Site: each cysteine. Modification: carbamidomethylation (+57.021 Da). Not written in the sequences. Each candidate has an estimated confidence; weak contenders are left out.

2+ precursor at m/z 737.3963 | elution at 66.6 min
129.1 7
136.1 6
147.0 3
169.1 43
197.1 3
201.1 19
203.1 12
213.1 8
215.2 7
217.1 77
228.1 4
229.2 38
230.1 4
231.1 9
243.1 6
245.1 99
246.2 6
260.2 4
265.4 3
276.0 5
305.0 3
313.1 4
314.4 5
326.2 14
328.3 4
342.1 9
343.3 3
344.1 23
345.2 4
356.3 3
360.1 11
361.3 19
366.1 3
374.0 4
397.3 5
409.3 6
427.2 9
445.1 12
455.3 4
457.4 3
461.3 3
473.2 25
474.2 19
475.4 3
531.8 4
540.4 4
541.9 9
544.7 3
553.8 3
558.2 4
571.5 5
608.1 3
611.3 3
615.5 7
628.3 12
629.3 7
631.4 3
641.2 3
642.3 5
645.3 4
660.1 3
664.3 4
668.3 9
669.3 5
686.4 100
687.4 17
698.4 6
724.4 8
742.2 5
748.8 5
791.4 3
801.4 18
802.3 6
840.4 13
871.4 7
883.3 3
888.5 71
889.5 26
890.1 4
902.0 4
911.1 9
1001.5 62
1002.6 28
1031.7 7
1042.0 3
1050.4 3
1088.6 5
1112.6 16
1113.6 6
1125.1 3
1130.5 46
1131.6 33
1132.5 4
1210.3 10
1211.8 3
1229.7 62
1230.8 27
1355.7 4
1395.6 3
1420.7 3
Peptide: LMVEISDPDLTLK (0.99)
PTMs: none; Mass error: -1.1 ppm; Cleavages seen: 9 of 12; Protein: Myosin-binding protein C, fast-type (MYBPC2, Q14324); Protein's organism: Homo sapiens; Order not fixed by the main ion series: L1-M2, P8-L10
Ion assignments:
129.1  y(1)-H2O
147.0  y(1)
217.1  a(2)
243.1  y(2)-NH3
245.1  b(2)
260.2  y(2)
326.2  b(3)-H2O
344.1  b(3)
361.3  y(3)
445.1  a(4) or y(8)++
455.3  b(4)-H2O
457.4  y(4)-NH3
473.2  b(4)
645.3  a(6)
668.3  y(6)-H2O
686.4  y(6)
687.4  y(6) 13C
801.4  y(7)
802.3  y(7) 13C
871.4  y(8)-NH3
888.5  y(8)
889.5  y(8) 13C
1001.5  y(9)
1002.6  y(9) 13C
1112.6  y(10)-H2O
1130.5  y(10)
1131.6  y(10) 13C
1229.7  y(11)
1230.8  y(11) 13C

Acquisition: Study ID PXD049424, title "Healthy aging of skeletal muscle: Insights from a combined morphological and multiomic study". The material is from Homo sapiens. Sample details: material: skeletal muscle biopsy; clinical group: healthy (no neuromuscular disorder); extract: whole tissue protein lysate, tryptic digest. Enzyme: trypsin. The peptide ions were fragmented by HCD; the mass spectrometer was Orbitrap Fusion Lumos. Fragment tolerance: 0.5 m/z.